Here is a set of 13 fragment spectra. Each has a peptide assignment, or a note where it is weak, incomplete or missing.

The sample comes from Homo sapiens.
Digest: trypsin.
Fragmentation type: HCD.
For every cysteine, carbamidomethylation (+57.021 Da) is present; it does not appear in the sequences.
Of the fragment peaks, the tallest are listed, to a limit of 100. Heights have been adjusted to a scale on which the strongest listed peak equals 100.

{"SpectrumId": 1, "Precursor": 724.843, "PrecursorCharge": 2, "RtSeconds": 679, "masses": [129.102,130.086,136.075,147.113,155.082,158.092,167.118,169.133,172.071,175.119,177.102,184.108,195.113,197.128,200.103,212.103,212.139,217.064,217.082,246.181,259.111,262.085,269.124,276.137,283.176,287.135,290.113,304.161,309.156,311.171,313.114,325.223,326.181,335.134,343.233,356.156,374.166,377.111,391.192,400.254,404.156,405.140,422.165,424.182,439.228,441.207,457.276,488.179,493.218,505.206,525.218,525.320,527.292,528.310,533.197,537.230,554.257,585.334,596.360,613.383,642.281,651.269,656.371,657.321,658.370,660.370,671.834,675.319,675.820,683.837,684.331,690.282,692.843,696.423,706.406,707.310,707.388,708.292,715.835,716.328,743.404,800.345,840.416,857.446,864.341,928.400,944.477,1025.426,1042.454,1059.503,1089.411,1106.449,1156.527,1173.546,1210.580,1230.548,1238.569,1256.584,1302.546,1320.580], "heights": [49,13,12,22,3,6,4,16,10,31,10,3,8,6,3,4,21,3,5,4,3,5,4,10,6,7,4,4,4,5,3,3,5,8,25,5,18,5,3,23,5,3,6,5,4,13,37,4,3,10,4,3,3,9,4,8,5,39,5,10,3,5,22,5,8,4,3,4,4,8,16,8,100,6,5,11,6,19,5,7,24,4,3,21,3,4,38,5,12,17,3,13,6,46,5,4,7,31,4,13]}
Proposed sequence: KM(+15.99)NDSNSAGAGGPVK
ID confidence: confident
Other possibilities: none in contention
Molecular formula: C57H97N19O23S
Explained intensity: 64%
Annotation: 147.113 (y1), 246.181 (y2), 343.233 (y3), 400.254 (y4), 457.276 (y5), 528.310 (y6), 585.334 (y7), 656.371 (y8), 743.404 (y9), 857.446 (y10), 944.477 (y11), 1059.503 (y12), 1173.546 (y13), 1320.580 (y14), 276.137 (b2), 505.206 (b4), 864.341 (b8), 525.218 (b11 2+), 1106.449 (b12), 129.102 (y1-H2O), 130.086 (y1-NH3), 325.223 (y3-H2O), 840.416 (y10-NH3), 1156.527 (y13-NH3), 1256.584 (y14-CH4SO), 212.139 (b2-CH4SO), 259.111 (b2-NH3), 326.181 (b3-CH4SO), 441.207 (b4-CH4SO), 488.179 (b4-NH3), 642.281 (b6-CH4SO), 1042.454 (b12-CH4SO), 1238.569 (b14-CH4SO), 692.843 (precursor-CH4SO 2+), 715.835 (precursor-H2O 2+), 716.328 (precursor-NH3 2+), 200.103 (int. AGA), 212.103 (int. GGP), 287.135 (int. SAGA), 311.171 (int. GGPV), 377.111 (int. M(+15.99)ND)

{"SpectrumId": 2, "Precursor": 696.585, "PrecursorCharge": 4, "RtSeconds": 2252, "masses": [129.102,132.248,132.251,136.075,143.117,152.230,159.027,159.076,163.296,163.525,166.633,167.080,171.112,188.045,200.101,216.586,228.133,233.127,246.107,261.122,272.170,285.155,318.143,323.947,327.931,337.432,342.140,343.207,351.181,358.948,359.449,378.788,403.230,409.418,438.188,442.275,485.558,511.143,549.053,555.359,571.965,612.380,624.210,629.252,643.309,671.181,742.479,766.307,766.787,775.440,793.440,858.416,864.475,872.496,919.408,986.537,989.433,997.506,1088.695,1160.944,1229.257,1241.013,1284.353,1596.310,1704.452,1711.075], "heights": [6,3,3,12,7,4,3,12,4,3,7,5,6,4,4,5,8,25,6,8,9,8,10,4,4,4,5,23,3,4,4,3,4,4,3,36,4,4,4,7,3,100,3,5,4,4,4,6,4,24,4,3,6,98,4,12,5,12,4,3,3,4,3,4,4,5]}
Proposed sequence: TGSGGPGN(+0.98)HPHGPDASAEGLNPYGLVAPR
ID confidence: fairly confident
Other possibilities: none in contention
Molecular formula: C119H179N37O41
Explained intensity: 70%
Annotation: 272.170 (y2), 343.207 (y3), 442.275 (y4), 555.359 (y5), 612.380 (y6), 775.440 (y7), 872.496 (y8), 986.537 (y9), 159.076 (b2), 246.107 (b3), 629.252 (b8), 766.307 (b9), 342.140 (b5-H2O), 143.117 (int. GL-CO), 171.112 (int. GL), 228.133 (int. LN), 233.127 (int. PY-CO), 261.122 (int. PY), 285.155 (int. GLN), 318.143 (int. PYG), 136.075 (immonium Y)

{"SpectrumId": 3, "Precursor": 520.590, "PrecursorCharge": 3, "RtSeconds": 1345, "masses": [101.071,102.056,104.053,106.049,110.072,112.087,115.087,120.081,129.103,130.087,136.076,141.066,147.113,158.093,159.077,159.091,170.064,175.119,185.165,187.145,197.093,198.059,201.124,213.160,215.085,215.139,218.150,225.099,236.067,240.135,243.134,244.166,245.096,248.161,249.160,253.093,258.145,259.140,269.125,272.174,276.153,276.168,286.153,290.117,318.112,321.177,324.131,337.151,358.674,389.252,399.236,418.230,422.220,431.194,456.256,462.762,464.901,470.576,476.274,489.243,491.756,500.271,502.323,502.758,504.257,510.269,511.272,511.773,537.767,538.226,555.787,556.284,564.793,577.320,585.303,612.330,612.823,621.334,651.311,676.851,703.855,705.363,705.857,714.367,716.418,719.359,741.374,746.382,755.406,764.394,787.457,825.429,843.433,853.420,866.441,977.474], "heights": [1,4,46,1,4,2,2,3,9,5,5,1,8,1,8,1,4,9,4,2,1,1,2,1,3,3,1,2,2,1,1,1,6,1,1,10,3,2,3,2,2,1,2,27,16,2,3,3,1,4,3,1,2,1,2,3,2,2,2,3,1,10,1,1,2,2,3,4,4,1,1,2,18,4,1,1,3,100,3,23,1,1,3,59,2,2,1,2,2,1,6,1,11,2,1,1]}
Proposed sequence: (+42.01)-M(+15.99)ELERPGGNEITR
ID confidence: confident
Other possibilities: none in contention
Molecular formula: C63H106N20O24S
Explained intensity: 48%
Annotation: 175.119 (y1), 276.168 (y2), 389.252 (y3), 746.382 (y7), 843.433 (y8), 422.220 (y8 2+), 500.271 (y9 2+), 564.793 (y10 2+), 621.334 (y11 2+), 158.093 (y1-NH3), 259.140 (y2-NH3), 825.429 (y8-H2O), 491.756 (y9-NH3 2+), 555.787 (y10-H2O 2+), 556.284 (y10-NH3 2+), 612.330 (y11-H2O 2+), 612.823 (y11-NH3 2+), 676.851 (y12-H2O 2+), 187.145 (int. IT-CO), 215.139 (int. IT), 243.134 (int. EL), 286.153 (int. ER), 399.236 (int. LER), 102.056 (immonium E), 104.053 (immonium M), 112.087 (immonium R-NH3)

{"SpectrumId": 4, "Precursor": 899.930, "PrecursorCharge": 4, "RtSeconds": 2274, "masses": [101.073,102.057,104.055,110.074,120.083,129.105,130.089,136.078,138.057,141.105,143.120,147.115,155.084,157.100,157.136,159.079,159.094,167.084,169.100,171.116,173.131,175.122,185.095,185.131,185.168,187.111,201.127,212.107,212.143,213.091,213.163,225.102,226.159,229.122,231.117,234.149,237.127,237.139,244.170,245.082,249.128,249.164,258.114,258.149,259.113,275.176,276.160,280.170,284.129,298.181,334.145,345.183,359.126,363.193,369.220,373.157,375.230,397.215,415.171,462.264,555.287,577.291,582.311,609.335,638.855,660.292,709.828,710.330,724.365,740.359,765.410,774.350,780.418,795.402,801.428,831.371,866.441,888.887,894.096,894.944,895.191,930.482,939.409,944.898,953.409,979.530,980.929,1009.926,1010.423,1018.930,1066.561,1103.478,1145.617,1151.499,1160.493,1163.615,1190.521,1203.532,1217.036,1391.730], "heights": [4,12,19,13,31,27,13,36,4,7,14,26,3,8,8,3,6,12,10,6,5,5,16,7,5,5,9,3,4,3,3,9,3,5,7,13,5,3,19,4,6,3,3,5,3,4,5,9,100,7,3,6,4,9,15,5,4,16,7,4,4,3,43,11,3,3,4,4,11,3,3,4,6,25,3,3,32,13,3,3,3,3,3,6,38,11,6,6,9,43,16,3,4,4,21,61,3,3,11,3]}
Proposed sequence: (+42.01)-PLLEKSHCIAEVENDEMPADLPSLAADFVESK
ID confidence: fairly confident
Other possibilities: none in contention
Molecular formula: C156H246N38O55S2
Explained intensity: 53%
Annotation: 147.115 (y1), 234.149 (y2), 363.193 (y3), 462.264 (y4), 609.335 (y5), 724.365 (y6), 795.402 (y7), 866.441 (y8), 979.530 (y9), 1066.561 (y10), 1163.615 (y11), 582.311 (y11 2+), 638.855 (y12 2+), 1391.730 (y13), 780.418 (y15 2+), 129.105 (y1-H2O), 130.089 (y1-NH3), 345.183 (y3-H2O), 258.114 (int. AAD), 280.170 (int. LPS-H2O), 284.129 (int. PAD), 298.181 (int. LPS), 334.145 (int. ADF), 359.126 (int. END), 369.220 (int. PSLA), 397.215 (int. PADL), 415.171 (int. MPAD), 555.287 (int. PSLAAD), 102.057 (immonium E), 104.055 (immonium M), 110.074 (immonium H), 120.083 (immonium F)

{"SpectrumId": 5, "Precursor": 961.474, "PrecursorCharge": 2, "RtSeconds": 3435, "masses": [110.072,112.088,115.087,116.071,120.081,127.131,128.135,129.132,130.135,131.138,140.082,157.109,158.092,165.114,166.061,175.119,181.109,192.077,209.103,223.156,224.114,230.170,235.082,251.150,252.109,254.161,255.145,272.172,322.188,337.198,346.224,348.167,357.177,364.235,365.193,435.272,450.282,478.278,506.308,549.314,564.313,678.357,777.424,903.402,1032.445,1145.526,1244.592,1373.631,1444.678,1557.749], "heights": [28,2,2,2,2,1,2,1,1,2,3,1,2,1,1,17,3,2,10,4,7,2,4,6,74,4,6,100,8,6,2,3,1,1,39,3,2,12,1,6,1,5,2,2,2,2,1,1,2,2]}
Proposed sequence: (+43.01)-AHLLAEVIENLECDPR
ID confidence: confident
Other possibilities: none in contention
Molecular formula: C81H132N24O28S
Explained intensity: 86%
Annotation: 175.119 (y1), 272.172 (y2), 903.402 (y7), 1032.445 (y8), 1145.526 (y9), 1244.592 (y10), 1373.631 (y11), 1444.678 (y12), 1557.749 (y13), 252.109 (b2), 365.193 (b3), 478.278 (b4), 549.314 (b5), 678.357 (b6), 777.424 (b7), 157.109 (y1-H2O), 158.092 (y1-NH3), 254.161 (y2-H2O), 255.145 (y2-NH3), 224.114 (a2), 337.198 (a3), 450.282 (a4), 223.156 (int. HL-CO), 251.150 (int. HL), 357.177 (int. IEN), 364.235 (int. HLL), 435.272 (int. HLLA), 110.072 (immonium H), 112.088 (immonium R-NH3)

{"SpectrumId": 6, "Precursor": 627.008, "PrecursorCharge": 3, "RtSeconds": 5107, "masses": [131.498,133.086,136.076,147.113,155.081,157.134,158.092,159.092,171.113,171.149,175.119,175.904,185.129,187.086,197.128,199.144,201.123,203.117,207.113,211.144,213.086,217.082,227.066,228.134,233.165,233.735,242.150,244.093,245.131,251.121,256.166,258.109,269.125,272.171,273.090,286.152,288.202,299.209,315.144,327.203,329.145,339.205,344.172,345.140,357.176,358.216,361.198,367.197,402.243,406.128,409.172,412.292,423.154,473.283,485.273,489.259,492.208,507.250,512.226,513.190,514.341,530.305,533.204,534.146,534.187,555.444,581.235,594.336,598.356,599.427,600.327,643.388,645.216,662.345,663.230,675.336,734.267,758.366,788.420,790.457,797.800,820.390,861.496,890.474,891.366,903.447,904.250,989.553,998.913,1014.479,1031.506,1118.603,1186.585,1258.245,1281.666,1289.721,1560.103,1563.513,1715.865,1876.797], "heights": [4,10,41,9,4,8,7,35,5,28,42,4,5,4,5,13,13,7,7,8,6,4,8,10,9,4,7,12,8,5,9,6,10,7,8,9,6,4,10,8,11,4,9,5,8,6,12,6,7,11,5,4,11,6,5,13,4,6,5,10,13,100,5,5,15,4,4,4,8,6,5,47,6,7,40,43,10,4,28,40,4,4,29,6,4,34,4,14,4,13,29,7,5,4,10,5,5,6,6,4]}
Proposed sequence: VVGALSAYEQAFLGAVQR
ID confidence: confident
Other possibilities: none in contention
Molecular formula: C85H135N23O25
Explained intensity: 40%
Annotation: 175.119 (y1), 402.243 (y3), 473.283 (y4), 530.305 (y5), 643.388 (y6), 790.457 (y7), 861.496 (y8), 989.553 (y9), 1118.603 (y10), 1281.666 (y11), 199.144 (b2), 256.166 (b3), 327.203 (b4), 598.356 (b7), 158.092 (y1-NH3), 286.152 (y2-NH3), 171.149 (a2), 299.209 (a4), 228.134 (int. VGA), 242.150 (int. GAL), 329.145 (int. EQA), 492.208 (int. AYEQ), 136.076 (immonium Y)

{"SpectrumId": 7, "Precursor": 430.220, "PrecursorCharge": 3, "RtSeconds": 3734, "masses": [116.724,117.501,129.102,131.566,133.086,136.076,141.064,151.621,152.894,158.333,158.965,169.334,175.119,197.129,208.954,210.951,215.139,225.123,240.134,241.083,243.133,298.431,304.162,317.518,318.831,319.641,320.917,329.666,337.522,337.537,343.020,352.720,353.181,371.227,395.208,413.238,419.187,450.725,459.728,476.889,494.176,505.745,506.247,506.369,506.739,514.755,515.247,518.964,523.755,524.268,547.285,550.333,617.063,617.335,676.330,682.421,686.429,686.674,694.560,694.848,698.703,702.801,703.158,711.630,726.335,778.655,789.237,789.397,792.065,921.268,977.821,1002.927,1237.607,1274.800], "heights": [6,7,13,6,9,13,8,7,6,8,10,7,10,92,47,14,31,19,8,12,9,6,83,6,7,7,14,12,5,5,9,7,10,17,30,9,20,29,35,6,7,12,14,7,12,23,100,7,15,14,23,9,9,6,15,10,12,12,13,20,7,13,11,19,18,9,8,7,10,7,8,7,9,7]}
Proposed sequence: Q(+0.98)LQELEKDER
ID confidence: confident
Other possibilities: none in contention
Molecular formula: C53H89N15O22
Explained intensity: 43%
Annotation: 175.119 (y1), 304.162 (y2), 419.187 (y3), 547.285 (y4), 676.330 (y5), 789.397 (y6), 395.208 (y6 2+), 459.728 (y7 2+), 523.755 (y8 2+), 243.133 (b2), 329.666 (y5-H2O 2+), 450.725 (y7-H2O 2+), 514.755 (y8-H2O 2+), 515.247 (y8-NH3 2+), 225.123 (b2-H2O), 353.181 (b3-H2O), 215.139 (a2), 371.227 (int. LEK)

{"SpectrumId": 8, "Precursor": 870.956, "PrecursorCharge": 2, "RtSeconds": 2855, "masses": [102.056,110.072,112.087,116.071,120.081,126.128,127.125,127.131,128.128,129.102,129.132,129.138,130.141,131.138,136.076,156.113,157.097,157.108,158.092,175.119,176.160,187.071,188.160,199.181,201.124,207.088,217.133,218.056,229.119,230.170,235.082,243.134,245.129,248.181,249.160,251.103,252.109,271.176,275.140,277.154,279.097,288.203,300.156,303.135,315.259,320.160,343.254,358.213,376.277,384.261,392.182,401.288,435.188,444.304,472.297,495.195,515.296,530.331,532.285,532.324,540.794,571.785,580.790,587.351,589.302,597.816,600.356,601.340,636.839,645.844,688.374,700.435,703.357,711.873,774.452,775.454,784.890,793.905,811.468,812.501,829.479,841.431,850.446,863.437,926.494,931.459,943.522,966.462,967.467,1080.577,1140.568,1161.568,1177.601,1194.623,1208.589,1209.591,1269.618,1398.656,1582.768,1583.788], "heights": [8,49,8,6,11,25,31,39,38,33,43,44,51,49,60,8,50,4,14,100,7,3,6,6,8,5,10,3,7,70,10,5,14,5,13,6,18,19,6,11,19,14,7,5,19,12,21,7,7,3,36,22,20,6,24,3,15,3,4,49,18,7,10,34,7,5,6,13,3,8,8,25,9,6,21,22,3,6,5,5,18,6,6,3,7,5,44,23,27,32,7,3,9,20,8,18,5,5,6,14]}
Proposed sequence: (+42.01)-LYDLNHNEIGELIR
ID confidence: fairly confident
Other possibilities: none in contention
Molecular formula: C77H121N21O25
Explained intensity: 36%
Annotation: 175.119 (y1), 288.203 (y2), 401.288 (y3), 530.331 (y4), 587.351 (y5), 700.435 (y6), 829.479 (y7), 943.522 (y8), 1080.577 (y9), 540.794 (y9 2+), 1194.623 (y10), 597.816 (y10 2+), 711.873 (y12 2+), 157.108 (y1-H2O), 158.092 (y1-NH3), 271.176 (y2-NH3), 384.261 (y3-NH3), 811.468 (y7-H2O), 926.494 (y8-NH3), 532.285 (y9-NH3 2+), 1177.601 (y10-NH3), 589.302 (y10-NH3 2+), 645.844 (y11-NH3 2+), 703.357 (y12-NH3 2+), 784.890 (y13-NH3 2+), 300.156 (int. EIG), 392.182 (int. YDL), 495.195 (int. NHNE), 102.056 (immonium E), 110.072 (immonium H), 112.087 (immonium R-NH3), 136.076 (immonium Y)

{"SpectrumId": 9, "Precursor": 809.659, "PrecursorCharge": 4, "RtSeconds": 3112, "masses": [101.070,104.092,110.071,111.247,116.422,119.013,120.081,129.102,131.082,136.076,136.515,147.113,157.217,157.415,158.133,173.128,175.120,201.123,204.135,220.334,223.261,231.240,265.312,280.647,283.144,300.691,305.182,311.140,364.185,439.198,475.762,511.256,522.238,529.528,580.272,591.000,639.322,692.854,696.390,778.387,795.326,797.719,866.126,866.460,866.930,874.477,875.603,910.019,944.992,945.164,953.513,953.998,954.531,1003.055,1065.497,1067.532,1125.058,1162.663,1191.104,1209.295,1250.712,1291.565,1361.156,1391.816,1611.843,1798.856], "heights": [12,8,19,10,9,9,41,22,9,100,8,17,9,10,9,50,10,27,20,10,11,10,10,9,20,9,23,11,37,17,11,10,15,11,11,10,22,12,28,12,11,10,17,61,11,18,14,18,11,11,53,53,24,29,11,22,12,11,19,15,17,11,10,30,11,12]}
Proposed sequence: SIYFQPPSFYVSAQDLPHIENGGVAVLTGK picked at isotope +1
ID confidence: fairly confident
Other possibilities: none in contention
Molecular formula: C150H224N36O44
Explained intensity: 56%
Annotation: 147.113 (y1), 204.135 (y2), 305.182 (y3), 696.390 (y14 2+), 874.477 (y17 2+), 953.513 (y19 2+), 1003.055 (y20 2+), 866.126 (y25 3+), 201.123 (b2), 364.185 (b3), 511.256 (b4), 639.322 (b5), 1067.532 (b9), 129.102 (y1-H2O), 944.992 (y19-NH3 2+), 173.128 (a2), 283.144 (int. YF-CO), 311.140 (int. YF), 439.198 (int. YFQ), 101.070 (immonium Q), 110.071 (immonium H), 120.081 (immonium F), 136.076 (immonium Y), 866.460 (y25 3+ 13C)

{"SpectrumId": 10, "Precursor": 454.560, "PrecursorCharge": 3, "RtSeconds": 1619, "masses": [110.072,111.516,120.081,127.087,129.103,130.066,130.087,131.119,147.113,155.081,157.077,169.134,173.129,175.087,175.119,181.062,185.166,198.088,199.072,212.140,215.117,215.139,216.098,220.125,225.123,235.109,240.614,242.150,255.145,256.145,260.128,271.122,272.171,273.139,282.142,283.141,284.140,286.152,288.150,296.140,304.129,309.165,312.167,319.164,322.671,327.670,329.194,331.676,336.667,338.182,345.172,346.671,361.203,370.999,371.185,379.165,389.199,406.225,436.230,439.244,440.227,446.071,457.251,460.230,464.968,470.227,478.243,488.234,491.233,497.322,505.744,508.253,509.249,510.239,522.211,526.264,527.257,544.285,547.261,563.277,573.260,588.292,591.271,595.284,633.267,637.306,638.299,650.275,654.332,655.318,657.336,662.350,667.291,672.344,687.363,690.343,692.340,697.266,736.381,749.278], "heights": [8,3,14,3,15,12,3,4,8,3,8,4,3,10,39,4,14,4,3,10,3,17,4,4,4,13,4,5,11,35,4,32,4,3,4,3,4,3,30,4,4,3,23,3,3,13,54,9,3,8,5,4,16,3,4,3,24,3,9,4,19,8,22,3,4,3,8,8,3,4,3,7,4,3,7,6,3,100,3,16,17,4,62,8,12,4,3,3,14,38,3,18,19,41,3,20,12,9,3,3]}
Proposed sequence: MRTW(+15.99)VQSQGPR
ID confidence: tentative
Other possibilities: M(+15.99)RTWVQSQGPR [tentative]
Annotation (first sequence): 175.119 (y1), 272.171 (y2), 329.194 (y3), 457.251 (y4), 544.285 (y5), 672.344 (y6), 288.150 (b2), 389.199 (b3), 591.271 (b4), 296.140 (b4 2+), 690.343 (b5), 255.145 (y2-NH3), 312.167 (y3-NH3), 439.244 (y4-H2O), 440.227 (y4-NH3), 527.257 (y5-NH3), 654.332 (y6-H2O), 655.318 (y6-NH3), 327.670 (y6-H2O 2+), 478.243 (y8-H2O 2+), 271.122 (b2-NH3), 371.185 (b3-H2O), 573.260 (b4-H2O), 336.667 (b5-H2O 2+), 361.203 (a3), 563.277 (a4), 662.350 (a5), 127.087 (int. GP-CO), 155.081 (int. GP), 198.088 (int. QS-H2O), 216.098 (int. QS), 283.141 (int. QGP), 304.129 (int. TW(+15.99)), 460.230 (int. RTW(+15.99))

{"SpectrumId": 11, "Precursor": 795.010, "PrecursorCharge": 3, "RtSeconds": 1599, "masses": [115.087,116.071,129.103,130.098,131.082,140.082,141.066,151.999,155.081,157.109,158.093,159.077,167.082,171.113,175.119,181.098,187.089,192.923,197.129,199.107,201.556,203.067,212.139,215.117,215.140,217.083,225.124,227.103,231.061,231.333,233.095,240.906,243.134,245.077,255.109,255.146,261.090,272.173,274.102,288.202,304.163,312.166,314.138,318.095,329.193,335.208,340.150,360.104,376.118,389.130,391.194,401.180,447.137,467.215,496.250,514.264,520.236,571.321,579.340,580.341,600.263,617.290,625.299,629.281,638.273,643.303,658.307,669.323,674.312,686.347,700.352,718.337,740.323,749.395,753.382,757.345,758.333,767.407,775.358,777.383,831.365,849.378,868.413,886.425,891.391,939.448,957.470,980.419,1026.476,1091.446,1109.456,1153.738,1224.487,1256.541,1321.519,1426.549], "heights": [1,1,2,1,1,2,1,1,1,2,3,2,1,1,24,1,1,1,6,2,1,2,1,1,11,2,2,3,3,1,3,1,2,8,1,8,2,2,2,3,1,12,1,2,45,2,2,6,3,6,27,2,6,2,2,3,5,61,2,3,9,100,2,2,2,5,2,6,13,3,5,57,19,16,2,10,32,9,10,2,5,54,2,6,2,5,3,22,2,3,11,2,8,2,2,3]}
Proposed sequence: ELDREDKASDDEMMTPESER
ID confidence: confident
Other possibilities: none in contention
Molecular formula: C93H151N27O42S2
Explained intensity: 66%
Annotation: 175.119 (y1), 304.163 (y2), 391.194 (y3), 520.236 (y4), 617.290 (y5), 718.337 (y6), 849.378 (y7), 980.419 (y8), 1109.456 (y9), 1224.487 (y10), 1426.549 (y12), 243.134 (b2), 514.264 (b4), 643.303 (b5), 758.333 (b6), 886.425 (b7), 957.470 (b8), 157.109 (y1-H2O), 158.093 (y1-NH3), 600.263 (y5-NH3), 831.365 (y7-H2O), 1091.446 (y9-H2O), 225.124 (b2-H2O), 340.150 (b3-H2O), 496.250 (b4-H2O), 625.299 (b5-H2O), 740.323 (b6-H2O), 868.413 (b7-H2O), 939.448 (b8-H2O), 1256.541 (b11-H2O), 215.140 (a2), 131.082 (int. AS-CO), 141.066 (int. AS-H2O), 159.077 (int. AS), 171.113 (int. TP-CO), 181.098 (int. TP-H2O), 199.107 (int. TP), 203.067 (int. SD), 217.083 (int. ES), 227.103 (int. PE), 231.061 (int. DD), 233.095 (int. MT), 245.077 (int. ED), 261.090 (int. EM), 274.102 (int. ASD), 314.138 (int. PES), 318.095 (int. SDD), 360.104 (int. DDE), 376.118 (int. DEM), 389.130 (int. ASDD), 401.180 (int. DRE), 447.137 (int. SDDE)

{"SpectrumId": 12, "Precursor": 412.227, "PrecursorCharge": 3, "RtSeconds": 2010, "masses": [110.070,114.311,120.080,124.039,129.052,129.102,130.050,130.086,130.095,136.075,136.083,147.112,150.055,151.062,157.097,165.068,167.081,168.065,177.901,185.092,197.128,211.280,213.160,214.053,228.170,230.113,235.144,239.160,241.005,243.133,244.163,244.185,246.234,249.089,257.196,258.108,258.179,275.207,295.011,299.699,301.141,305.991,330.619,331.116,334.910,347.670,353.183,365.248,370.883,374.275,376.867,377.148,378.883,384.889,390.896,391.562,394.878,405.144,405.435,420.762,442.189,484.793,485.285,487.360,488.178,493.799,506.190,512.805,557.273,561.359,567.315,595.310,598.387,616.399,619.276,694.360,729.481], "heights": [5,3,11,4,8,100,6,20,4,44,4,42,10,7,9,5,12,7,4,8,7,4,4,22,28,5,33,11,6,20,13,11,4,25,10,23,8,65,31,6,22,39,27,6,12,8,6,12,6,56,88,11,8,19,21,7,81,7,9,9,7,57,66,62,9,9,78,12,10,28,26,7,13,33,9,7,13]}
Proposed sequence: TM(+15.99)QELELVKK
ID confidence: confident
Other possibilities: none in contention
Molecular formula: C53H95N13O18S
Explained intensity: 56%
Annotation: 147.112 (y1), 275.207 (y2), 374.275 (y3), 487.360 (y4), 244.185 (y4 2+), 616.399 (y5), 729.481 (y6), 365.248 (y6 2+), 493.799 (y8 2+), 567.315 (y9 2+), 249.089 (b2), 377.148 (b3), 506.190 (b4), 619.276 (b5), 129.102 (y1-H2O), 130.086 (y1-NH3), 257.196 (y2-H2O), 258.179 (y2-NH3), 598.387 (y5-H2O), 299.699 (y5-H2O 2+), 420.762 (y7-H2O 2+), 484.793 (y8-H2O 2+), 485.285 (y8-NH3 2+), 185.092 (b2-CH4SO), 442.189 (b4-CH4SO), 488.178 (b4-H2O), 390.896 (precursor-CH4SO 3+), 213.160 (int. LV), 228.170 (int. VK), 230.113 (int. QE-CO), 243.133 (int. EL), 258.108 (int. QE), 405.144 (int. M(+15.99)QE)

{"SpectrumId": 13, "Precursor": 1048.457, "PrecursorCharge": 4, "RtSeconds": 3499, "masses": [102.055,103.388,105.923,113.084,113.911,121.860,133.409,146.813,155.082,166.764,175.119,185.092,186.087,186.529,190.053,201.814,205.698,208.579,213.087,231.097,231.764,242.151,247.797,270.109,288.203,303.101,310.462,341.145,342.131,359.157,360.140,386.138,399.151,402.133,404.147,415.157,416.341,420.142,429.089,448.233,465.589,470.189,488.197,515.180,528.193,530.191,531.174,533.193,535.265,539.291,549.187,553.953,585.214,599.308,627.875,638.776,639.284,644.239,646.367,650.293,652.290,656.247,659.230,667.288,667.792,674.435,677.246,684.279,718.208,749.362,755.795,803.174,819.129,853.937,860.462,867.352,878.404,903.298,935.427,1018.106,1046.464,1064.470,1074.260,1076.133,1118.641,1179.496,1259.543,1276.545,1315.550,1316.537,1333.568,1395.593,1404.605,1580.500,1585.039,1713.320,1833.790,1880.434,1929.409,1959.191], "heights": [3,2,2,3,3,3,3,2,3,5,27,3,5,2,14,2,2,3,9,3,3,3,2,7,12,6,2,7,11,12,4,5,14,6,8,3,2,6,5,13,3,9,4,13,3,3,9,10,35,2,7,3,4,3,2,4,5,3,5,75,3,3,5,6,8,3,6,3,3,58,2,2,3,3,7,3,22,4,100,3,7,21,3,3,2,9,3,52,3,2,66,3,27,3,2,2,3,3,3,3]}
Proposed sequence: FRKVDVDEYDENKFVDEEDGGDGQAGPDEGEVDSCLR
ID confidence: fairly confident
Other possibilities: none in contention
Molecular formula: C174H260N48O71S
Explained intensity: 70%
Annotation: 175.119 (y1), 288.203 (y2), 448.233 (y3), 535.265 (y4), 650.293 (y5), 749.362 (y6), 878.404 (y7), 935.427 (y8), 1064.470 (y9), 1179.496 (y10), 1276.545 (y11), 638.776 (y11 2+), 1333.568 (y12), 667.288 (y12 2+), 1404.605 (y13), 646.367 (b5), 860.462 (b7), 1046.464 (y9-H2O), 1315.550 (y12-H2O), 1316.537 (y12-NH3), 155.082 (int. GP), 185.092 (int. PD-CO), 186.087 (int. GQ), 213.087 (int. PD), 270.109 (int. GPD), 341.145 (int. AGPD), 342.131 (int. PDE), 399.151 (int. GPDE), 528.193 (int. PDEGE), 102.055 (immonium E), 639.284 (y11 2+ 13C), 667.792 (y12 2+ 13C)